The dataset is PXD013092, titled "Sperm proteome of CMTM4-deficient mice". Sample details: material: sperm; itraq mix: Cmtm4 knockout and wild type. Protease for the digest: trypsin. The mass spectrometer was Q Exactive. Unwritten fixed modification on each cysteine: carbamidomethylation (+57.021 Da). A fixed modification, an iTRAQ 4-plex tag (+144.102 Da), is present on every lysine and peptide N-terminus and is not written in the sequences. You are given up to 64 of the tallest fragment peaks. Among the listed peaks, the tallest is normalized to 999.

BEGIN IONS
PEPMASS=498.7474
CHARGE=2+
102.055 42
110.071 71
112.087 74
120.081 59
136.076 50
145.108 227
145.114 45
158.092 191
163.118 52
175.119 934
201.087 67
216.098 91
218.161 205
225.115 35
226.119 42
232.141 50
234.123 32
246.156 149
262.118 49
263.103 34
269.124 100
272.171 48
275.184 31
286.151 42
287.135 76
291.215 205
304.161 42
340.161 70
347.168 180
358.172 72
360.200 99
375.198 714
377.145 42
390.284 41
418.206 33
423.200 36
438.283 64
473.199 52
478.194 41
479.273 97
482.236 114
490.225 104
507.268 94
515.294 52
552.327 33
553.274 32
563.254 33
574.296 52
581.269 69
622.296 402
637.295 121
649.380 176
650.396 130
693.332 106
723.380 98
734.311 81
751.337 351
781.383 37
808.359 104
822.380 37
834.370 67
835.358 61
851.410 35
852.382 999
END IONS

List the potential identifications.
1) YDVGGGER - probable

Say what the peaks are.
175.12 y1, 145.11 cleaved tag, 158.09 y1-NH3, 693.33 b6, 287.14 y2-NH3, 112.09 Imm-R-NH3, 574.30 y6, 136.08 Imm-Y, 102.06 Imm-E, 286.15 y2-H2O, 304.16 y2, 822.38 b7, 423.20 b2, 418.21 y4